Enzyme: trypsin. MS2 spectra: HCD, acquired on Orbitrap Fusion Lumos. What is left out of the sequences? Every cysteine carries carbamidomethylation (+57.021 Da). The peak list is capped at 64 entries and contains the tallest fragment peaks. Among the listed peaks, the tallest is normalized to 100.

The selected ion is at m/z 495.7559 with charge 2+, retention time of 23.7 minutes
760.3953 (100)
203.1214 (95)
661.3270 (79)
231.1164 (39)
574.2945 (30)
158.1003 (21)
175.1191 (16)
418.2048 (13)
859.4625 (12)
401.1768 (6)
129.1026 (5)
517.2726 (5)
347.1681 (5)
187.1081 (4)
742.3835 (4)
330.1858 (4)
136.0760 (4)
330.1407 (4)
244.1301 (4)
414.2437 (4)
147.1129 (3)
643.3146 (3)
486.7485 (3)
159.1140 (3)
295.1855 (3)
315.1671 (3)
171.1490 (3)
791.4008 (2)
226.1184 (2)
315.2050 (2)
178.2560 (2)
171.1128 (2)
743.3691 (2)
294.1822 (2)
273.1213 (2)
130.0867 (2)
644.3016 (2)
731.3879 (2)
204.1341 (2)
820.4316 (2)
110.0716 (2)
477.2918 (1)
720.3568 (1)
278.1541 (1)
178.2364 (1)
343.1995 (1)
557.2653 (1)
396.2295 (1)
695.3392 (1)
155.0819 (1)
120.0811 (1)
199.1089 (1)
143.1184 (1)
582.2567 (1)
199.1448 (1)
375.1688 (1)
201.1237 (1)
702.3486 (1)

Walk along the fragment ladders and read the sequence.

The precursor, m/z 495.7559 with charge state 2+, has neutral mass 989.497 Da.

Series: y; read from: C-terminus; start: water plus a proton (19.018):
y1 175.1191: +156.1013 = R
y3 347.1681: +172.0490 = possibly D + G (order not shown)
y4 418.2048: +71.0367 = A
y5 517.2726: +99.0678 = V
y6 574.2945: +57.0219 = G
y7 661.3270: +87.0325 = S
y8 760.3953: +99.0683 = V
y9 859.4625: +99.0672 = V
Step from the last y ion to MH+: 131.04 = M

b series, N-terminal residue first, counted from a proton (1.007):
b2 231.1164: +230.1091 = possibly E + T, or M + V (order not shown)
b3 330.1858: +99.0694 = V

These steps get as far as MVVSGVA[gap 172.0490]R, leaving the gaps open.

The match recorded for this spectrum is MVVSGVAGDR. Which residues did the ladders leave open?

172.0490 Da is GD, whose residues add up to 172.048.
Peptide mass: 989.496 Da (calculated).

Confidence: 99%
Interpreted peaks: 175.1191 = y1, 347.1681 = y3, 418.2048 = y4, 517.2726 = y5, 574.2945 = y6, 661.3270 = y7, 760.3953 = y8, 859.4625 = y9, 231.1164 = b2, 330.1858 = b3, 273.1213 = y2-NH3, 330.1407 = y3-NH3, 401.1768 = y4-NH3, 557.2653 = y6-NH3, 643.3146 = y7-H2O, 644.3016 = y7-NH3, 742.3835 = y8-H2O, 743.3691 = y8-NH3, 203.1214 = a2, 486.7485 = prec-H2O(2+), 143.1184 = int(VA-CO), 159.1140 = int(VS-CO), 171.1128 = int(VA), 171.1490 = int(VV-CO), 187.1081 = int(VS), 199.1448 = int(VV), 226.1184 = int(VSG-H2O), 244.1301 = int(VSG), 315.1671 = int(SGVA), 343.1995 = int(VVSG)